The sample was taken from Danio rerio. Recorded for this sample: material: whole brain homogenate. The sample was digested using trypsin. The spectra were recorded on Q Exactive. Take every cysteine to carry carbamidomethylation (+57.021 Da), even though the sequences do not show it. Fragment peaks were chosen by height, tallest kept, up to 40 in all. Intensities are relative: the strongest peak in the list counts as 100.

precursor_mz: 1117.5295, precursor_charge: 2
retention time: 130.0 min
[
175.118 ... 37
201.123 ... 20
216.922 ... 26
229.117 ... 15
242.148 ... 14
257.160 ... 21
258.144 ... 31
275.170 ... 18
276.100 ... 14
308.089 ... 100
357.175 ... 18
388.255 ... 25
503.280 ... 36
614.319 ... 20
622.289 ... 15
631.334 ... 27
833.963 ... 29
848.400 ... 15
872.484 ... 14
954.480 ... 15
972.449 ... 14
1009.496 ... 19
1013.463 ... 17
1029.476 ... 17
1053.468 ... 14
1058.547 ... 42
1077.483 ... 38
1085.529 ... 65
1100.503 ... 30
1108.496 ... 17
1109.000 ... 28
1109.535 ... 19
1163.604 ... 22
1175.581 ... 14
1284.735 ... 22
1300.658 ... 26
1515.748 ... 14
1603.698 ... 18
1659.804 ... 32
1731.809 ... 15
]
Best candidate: DLM[Oxidation]QAGSSQHYQQLQDLQK, confident
Chemical formula: C93H148N28O34S
Precursor mass error: +0.5 ppm
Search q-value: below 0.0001
Protein match: Medium-chain acyl-CoA ligase ACSF2, mitochondrial (acsf2, Q0P4F7)
Residues: 225-243
Species: Danio rerio
Order not shown by the fragments: D1-L2, M3-A5, G6-S7, S8-Q9, Y11-Q12, Q13-L14, Q18-K19
Peak assignments: 1085.529: parent-CH4SO++; 503.280: y4; 1659.804: y14; 258.144: y2-NH3; 1109.000: parent-NH3++; 631.334: y5; 1300.658: y10; 388.255: y3; 1163.604: y9; 257.160: y2-H2O; 201.123: a2; 614.319: y5-NH3; 357.175: internal LQD; 275.170: y2; 1603.698: b14; 229.117: b2; 1515.748: y12; 872.484: y7